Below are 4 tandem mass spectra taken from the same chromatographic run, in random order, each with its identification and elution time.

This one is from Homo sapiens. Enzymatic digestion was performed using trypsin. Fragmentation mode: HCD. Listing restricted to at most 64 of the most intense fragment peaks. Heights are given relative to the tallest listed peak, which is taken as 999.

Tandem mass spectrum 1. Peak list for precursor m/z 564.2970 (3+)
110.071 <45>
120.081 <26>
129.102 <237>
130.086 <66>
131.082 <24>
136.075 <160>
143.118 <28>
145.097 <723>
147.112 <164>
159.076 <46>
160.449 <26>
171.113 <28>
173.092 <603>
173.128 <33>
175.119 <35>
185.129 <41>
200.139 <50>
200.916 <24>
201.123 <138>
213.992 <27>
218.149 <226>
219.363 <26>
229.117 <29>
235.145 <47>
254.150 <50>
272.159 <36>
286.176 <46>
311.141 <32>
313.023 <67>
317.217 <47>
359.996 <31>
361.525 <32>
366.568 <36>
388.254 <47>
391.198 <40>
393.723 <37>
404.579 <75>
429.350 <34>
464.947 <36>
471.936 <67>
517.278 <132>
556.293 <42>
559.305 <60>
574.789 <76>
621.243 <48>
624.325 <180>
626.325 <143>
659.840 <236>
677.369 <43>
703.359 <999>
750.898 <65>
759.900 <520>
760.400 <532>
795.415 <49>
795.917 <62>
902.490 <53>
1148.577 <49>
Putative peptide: TALSAVDMTQREAVAK
Conf.: 99%
Close rivals: none found
Peaks accounted for:
* 129.102 = y1-H2O
* 130.086 = y1-NH3
* 131.082 = int(SA-CO)
* 143.118 = int(AV-CO)
* 145.097 = a2
* 147.112 = y1
* 159.076 = int(SA)
* 171.113 = int(AV)
* 173.092 = b2
* 185.129 = int(AL)
* 200.139 = y2-H2O
* 201.123 = y2-NH3
* 218.149 = y2
* 254.150 = int(ALS-H2O)
* 272.159 = int(ALS)
* 286.176 = b3
* 317.217 = y3
* 388.254 = y4
* 517.278 = y9 2+
* 574.789 = y10 2+
* 624.325 = y11 2+
* 659.840 = y12 2+
* 703.359 = y13 2+
* 750.898 = y14-H2O 2+
* 759.900 = y14 2+
* 760.400 = y14 2+ M+1
* 795.415 = y15 2+
* 795.917 = y15 2+ M+1
* 1148.577 = y10
RT: 38.4 min

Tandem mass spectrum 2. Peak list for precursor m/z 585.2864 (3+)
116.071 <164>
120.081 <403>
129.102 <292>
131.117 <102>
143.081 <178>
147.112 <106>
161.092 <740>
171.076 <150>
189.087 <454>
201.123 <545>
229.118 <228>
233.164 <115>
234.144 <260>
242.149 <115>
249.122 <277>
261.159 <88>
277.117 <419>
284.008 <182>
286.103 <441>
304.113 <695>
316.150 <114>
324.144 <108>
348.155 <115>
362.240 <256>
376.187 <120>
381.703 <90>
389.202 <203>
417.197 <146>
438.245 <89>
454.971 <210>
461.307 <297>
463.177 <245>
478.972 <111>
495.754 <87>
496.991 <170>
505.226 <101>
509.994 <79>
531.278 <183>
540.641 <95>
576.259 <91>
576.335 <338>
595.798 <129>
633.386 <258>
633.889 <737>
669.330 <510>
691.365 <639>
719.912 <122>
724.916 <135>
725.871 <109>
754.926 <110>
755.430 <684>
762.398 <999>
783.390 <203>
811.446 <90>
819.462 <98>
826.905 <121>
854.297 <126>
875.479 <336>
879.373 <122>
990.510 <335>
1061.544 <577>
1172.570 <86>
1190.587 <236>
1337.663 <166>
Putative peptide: TSDIFEADIAN[Deamidated]DVKSK
Conf.: 99%
Close rivals: none found
Peaks accounted for:
* 120.081 = F immonium
* 129.102 = y1-H2O
* 147.112 = y1
* 161.092 = a2
* 171.076 = b2-H2O
* 189.087 = b2
* 201.123 = int(DI-CO)
* 229.118 = int(DI)
* 233.164 = int(IF-CO)
* 234.144 = y2
* 249.122 = int(FE-CO)
* 261.159 = int(IF)
* 277.117 = int(FE)
* 286.103 = b3-H2O
* 304.113 = b3
* 316.150 = int(SDI)
* 348.155 = int(FEA)
* 362.240 = y3
* 376.187 = int(DIF)
* 381.703 = y7 2+
* 389.202 = a4
* 417.197 = b4
* 438.245 = y8 2+
* 461.307 = y4
* 495.754 = y9 2+
* 505.226 = int(DIFE)
* 531.278 = y10 2+
* 576.335 = y5
* 595.798 = y11 2+
* 669.330 = y12 2+
* 691.365 = y6
* 725.871 = y13 2+
* 762.398 = y7
* 783.390 = y14 2+
* 826.905 = y15 2+
* 875.479 = y8
* 879.373 = b8
* 990.510 = y9
* 1061.544 = y10
* 1172.570 = y11-H2O
* 1190.587 = y11
* 1337.663 = y12
RT: 45.5 min

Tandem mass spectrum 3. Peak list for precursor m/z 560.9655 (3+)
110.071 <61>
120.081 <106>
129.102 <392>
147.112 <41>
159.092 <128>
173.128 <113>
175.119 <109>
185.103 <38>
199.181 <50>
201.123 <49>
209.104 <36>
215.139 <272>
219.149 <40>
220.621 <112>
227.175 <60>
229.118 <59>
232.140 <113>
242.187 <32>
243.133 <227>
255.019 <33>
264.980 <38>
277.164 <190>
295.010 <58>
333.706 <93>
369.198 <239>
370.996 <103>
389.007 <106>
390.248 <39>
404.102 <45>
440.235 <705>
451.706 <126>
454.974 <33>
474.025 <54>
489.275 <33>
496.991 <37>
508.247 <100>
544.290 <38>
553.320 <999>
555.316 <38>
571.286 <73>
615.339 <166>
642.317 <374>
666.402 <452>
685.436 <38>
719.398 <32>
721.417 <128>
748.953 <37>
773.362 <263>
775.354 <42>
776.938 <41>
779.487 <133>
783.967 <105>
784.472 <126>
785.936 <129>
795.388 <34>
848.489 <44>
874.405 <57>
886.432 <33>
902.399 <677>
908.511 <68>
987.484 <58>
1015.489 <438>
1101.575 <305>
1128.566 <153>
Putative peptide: ARVDEAMELIIAHGR
Conf.: 99%
Close rivals: none found
Peaks accounted for:
* 110.071 = H immonium
* 175.119 = y1
* 185.103 = y3 2+
* 199.181 = int(LI-CO)
* 209.104 = int(AH)
* 215.139 = int(EL-CO)
* 220.621 = y4 2+
* 227.175 = int(LI)
* 232.140 = y2
* 243.133 = int(EL)
* 277.164 = y5 2+
* 333.706 = y6 2+
* 369.198 = y3
* 390.248 = y7 2+
* 440.235 = y4
* 451.706 = b8 2+
* 508.247 = b9 2+
* 553.320 = y5
* 571.286 = b5
* 642.317 = b6
* 666.402 = y6
* 773.362 = b7
* 779.487 = y7
* 874.405 = a8
* 902.399 = b8
* 1015.489 = b9
* 1128.566 = b10
RT: 49.6 min

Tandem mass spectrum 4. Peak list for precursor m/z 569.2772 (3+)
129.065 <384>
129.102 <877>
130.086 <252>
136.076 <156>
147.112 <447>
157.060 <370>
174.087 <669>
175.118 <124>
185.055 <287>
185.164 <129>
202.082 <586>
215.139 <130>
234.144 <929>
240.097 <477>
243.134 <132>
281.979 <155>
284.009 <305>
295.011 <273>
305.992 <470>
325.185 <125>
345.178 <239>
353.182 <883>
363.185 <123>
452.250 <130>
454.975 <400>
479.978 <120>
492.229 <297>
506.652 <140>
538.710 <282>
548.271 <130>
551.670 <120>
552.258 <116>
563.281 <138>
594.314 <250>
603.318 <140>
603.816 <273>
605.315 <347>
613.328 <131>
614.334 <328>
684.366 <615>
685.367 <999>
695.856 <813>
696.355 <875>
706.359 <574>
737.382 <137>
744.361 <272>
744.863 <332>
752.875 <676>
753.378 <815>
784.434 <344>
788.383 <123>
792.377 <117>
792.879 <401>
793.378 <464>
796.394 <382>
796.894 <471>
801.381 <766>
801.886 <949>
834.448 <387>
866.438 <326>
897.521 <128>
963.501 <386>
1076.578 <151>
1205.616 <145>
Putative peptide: NSNGQELEKTLEESK
Conf.: 99%
Close rivals: none found
Peaks accounted for:
* 129.102 = y1-H2O
* 130.086 = y1-NH3
* 147.112 = y1
* 174.087 = a2
* 185.055 = b2-NH3
* 202.082 = b2
* 234.144 = y2
* 345.178 = y3-H2O
* 363.185 = y3
* 492.229 = y4
* 563.281 = p-H2O 3+
* 594.314 = y10-H2O 2+
* 603.318 = y10 2+
* 605.315 = y5
* 695.856 = y12 2+
* 696.355 = y12 2+ M+1
* 706.359 = y6
* 744.361 = y13-NH3 2+
* 744.863 = y13-NH3 2+ M+1
* 752.875 = y13 2+
* 753.378 = y13 2+ M+1
* 796.394 = y14 2+
* 796.894 = y14 2+ M+1
* 834.448 = y7
* 963.501 = y8
* 1076.578 = y9
* 1205.616 = y10
RT: 37.9 min